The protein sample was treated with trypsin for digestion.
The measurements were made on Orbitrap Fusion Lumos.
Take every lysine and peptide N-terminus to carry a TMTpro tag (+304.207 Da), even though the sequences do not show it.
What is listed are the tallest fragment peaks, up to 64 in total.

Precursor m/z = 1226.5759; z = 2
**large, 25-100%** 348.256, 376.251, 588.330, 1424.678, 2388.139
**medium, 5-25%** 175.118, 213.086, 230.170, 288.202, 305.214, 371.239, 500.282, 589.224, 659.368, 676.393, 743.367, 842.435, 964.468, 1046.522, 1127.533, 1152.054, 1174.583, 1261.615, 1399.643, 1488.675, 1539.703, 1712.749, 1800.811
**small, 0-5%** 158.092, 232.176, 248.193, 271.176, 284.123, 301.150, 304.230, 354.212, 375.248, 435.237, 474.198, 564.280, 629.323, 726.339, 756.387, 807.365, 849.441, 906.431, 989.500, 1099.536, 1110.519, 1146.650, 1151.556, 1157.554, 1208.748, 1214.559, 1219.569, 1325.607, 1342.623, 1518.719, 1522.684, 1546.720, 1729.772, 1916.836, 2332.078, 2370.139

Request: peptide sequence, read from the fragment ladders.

With a charge of 2+, the precursor at m/z 1226.5759 amounts to 2451.137 Da as a neutral molecule.

y series, read from the C-terminus, starting from water plus a proton (19.018):
y1 175.118: +156.100 = R
y2 288.202: +113.084 = L/I
y3 435.237: +147.035 = M(+15.99)
y4 564.280: +129.043 = E
y6 807.365: +243.085 = maybe D + Q, or E + N, or G + W; order not shown
y7 906.431: +99.066 = V
y9 1110.519: +204.088 = maybe F + G; order not shown
y11 1325.607: +215.088 = maybe N + T, or Q + S; order not shown
y12 1488.675: +163.068 = Y
Between the last y ion and the whole peptide (MH+): 963.47 = an unread stretch

b ions: N-terminus first, starting mass one proton (1.007):
b1 376.251: +375.244 = A with the terminal +304.21
b3 588.330: +212.079 = maybe D + P; order not shown
b4 659.368: +71.038 = A
b5 849.441: +190.073 = W(+3.99)
b6 964.468: +115.027 = D
b7 1127.533: +163.065 = Y
b8 1214.559: +87.026 = S
b9 1342.623: +128.064 = Q
b10 1399.643: +57.020 = G
b11 1546.720: +147.077 = F

Reading, N- to C-terminus: A{212.079}AW[Trp->Kynurenin]DYSQGFV{243.085}EM[Oxidation]LR (unresolved stretches are given as masses). Leu and Ile weigh the same, so both are written L.

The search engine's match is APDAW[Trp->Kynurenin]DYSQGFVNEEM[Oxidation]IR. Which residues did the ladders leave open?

212.079: PD, 212.080 by calculation
243.085: NE, 243.086 by calculation
The whole peptide comes to 2451.134 Da, against 2451.137 measured.

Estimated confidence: probable
Assigned peaks: y1 (175.118), y2 (288.202), y3 (435.237), y4 (564.280), y6 (807.365), y7 (906.431), y9 (1110.519), y11 (1325.607), y12 (1488.675), b1 (376.251), b3 (588.330), b4 (659.368), b5 (849.441), b6 (964.468), b7 (1127.533), b8 (1214.559), b9 (1342.623), b10 (1399.643), b11 (1546.720), y1-NH3 (158.092), y2-NH3 (271.176), y3-CH4SO (371.239), y4-CH4SO (500.282), y5-CH4SO (629.323), y6-CH4SO (743.367), y7-CH4SO (842.435), y8-CH4SO (989.500), y9-CH4SO (1046.522), y10-CH4SO (1174.583), y11-CH4SO (1261.615), y12-CH4SO (1424.678), y13-CH4SO (1539.703), y14-CH4SO (1729.772), y15-CH4SO (1800.811), a1 (348.256), a7 (1099.536), a11 (1518.719), int PD (213.086), int PDA (284.123), int PDAW[Trp->Kynurenin] (474.198), int PDAW[Trp->Kynurenin]D (589.224), whole tag (305.214)